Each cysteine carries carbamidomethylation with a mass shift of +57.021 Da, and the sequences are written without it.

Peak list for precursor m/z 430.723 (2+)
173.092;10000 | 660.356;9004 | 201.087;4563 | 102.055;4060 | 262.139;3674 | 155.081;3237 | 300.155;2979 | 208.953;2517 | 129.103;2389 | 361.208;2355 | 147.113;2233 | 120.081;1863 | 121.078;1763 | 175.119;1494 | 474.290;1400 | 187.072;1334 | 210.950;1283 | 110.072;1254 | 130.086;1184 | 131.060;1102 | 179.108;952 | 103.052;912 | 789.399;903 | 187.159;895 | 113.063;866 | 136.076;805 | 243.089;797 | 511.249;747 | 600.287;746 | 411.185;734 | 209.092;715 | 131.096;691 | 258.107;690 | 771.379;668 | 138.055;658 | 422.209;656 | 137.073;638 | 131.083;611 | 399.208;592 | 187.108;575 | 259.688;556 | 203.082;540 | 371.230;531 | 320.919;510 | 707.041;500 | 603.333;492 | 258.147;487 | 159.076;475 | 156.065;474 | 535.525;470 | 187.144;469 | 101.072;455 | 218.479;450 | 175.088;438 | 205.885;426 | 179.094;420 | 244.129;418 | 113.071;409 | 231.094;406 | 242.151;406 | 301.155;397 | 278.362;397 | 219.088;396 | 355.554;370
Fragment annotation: y1 +K (147.113) | y2 +D (262.139) | y3 +V (361.208) | y4 +L (474.290) | y5 +E (603.333) | y6 +G (660.356) | y7 +E (789.399) | b2 +AE (201.087) | b3 +G (258.107) | y1-H2O (129.103) | y1-NH3 (130.086) | y2-H2O (244.129) | y7-H2O (771.379) | a2 (173.092) | precursor-NH3^2 (422.209) | internal EG-CO (159.076) | internal EG (187.072) | internal GEL (300.155) | imm E (102.055)
Peptide: AEGELVDK
P(correct): 0.99
Lower-ranked matches: nothing close
Monoisotopic mass: 859.4287 Da
Matched intensity: 58%
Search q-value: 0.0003
Measured neutral mass: 859.431 Da

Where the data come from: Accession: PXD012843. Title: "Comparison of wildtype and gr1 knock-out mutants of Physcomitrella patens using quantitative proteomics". The sample derives from Physcomitrium patens. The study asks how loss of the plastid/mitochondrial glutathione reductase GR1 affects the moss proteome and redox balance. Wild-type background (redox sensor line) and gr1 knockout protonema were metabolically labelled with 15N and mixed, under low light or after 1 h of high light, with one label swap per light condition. Recorded for this sample: material: protonema; treatment: high light; time: 1 h; mixed genotypes: wild type background (plastid roGFP2 sensor line) and gr1 knockout. The peptides result from digestion with trypsin. Acquisition: HCD on Q Exactive.